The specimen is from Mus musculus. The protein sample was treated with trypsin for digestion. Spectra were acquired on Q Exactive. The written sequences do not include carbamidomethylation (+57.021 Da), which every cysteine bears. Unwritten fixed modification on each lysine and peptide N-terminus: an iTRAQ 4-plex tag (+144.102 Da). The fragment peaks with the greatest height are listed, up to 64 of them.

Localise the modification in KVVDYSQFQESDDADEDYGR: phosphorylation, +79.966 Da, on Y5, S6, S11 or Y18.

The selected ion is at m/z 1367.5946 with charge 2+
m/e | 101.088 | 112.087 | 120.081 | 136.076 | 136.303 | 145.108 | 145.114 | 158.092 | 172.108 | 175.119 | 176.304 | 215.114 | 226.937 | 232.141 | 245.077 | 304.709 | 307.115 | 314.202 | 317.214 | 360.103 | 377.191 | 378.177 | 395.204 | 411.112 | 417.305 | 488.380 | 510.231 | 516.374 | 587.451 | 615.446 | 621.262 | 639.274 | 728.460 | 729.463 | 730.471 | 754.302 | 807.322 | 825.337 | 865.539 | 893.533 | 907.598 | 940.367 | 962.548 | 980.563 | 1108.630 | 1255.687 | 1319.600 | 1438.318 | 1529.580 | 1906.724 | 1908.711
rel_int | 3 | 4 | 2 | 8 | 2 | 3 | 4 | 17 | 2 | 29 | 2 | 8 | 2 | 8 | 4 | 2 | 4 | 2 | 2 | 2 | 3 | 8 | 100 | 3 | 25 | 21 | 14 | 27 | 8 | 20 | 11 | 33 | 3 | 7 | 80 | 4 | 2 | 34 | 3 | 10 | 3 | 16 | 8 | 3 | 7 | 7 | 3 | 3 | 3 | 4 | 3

The modification is located at S11, i.e. KVVDYSQFQES(ph)DDADEDYGR. Compatible with b6 at 980.563, b7 at 1108.630 and b8 at 1255.687: S11. Not compatible: S6. Fits S11, not Y5: b5 at 893.533, b7 at 1108.630 and b8 at 1255.687. S11, not Y18, is consistent with y3 at 395.204, y5 at 639.274 and y7 at 825.337.

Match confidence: 99%
Interpreted peaks: 175.119 is y1, 232.141 is y2, 395.204 is y3, 510.231 is y4, 639.274 is y5, 754.302 is y6, 825.337 is y7, 940.367 is y8, 417.305 is b1, 516.374 is b2, 615.446 is b3, 730.471 is b4, 893.533 is b5, 980.563 is b6, 1108.630 is b7, 1255.687 is b8, 158.092 is y1-NH3, 215.114 is y2-NH3, 377.191 is y3-H2O, 378.177 is y3-NH3, 621.262 is y5-H2O, 807.322 is y7-H2O, 1906.724 is y16-H3PO4, 962.548 is b6-H2O, 488.380 is a2, 587.451 is a3, 865.539 is a5, 245.077 is internal DE, 360.103 is internal DED, 112.087 is immonium R-NH3, 120.081 is immonium F, 136.076 is immonium Y, 145.108 is cleaved tag